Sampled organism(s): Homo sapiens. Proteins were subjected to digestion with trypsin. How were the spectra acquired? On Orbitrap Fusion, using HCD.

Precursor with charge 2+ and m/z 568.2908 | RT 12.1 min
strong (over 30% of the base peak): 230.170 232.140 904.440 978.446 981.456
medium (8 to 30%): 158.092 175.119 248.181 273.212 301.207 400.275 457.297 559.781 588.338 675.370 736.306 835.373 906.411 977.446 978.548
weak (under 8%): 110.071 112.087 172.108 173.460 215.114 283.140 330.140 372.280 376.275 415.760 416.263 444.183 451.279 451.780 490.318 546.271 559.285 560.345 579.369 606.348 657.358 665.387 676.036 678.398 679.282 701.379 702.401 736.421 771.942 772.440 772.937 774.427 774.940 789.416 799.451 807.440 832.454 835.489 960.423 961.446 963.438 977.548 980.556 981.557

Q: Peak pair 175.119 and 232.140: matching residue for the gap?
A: It works out to 57.021, which fits glycine (G) (residue mass 57.021).

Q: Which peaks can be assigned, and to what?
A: 112.09 [R-NH3 immonium]; 158.09 [y1-NH3+]; 175.12 [y1+]; 215.11 [y2-NH3+]; 230.17 [cleaved tag]; 232.14 [y2+]; 273.21 [a1+]; 301.21 [b1+]; 330.14 [y3-NH3+]; 372.28 [a2+]; 400.28 [b2+]; 444.18 [y4-NH3+]; 457.30 [b3+]; 559.29 [parent-H2O++]; 559.78 [parent-NH3++]; 560.35 [a4+]; 588.34 [b4+]; 657.36 [b5-H2O+]; 675.37 [b5+]; 679.28 [y6+]; 736.31 [y7+]; 789.42 [b6+]; 835.37 [y8+]; 904.44 [b7+]

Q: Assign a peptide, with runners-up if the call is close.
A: (tmt)-AVGMSNDGR (99%)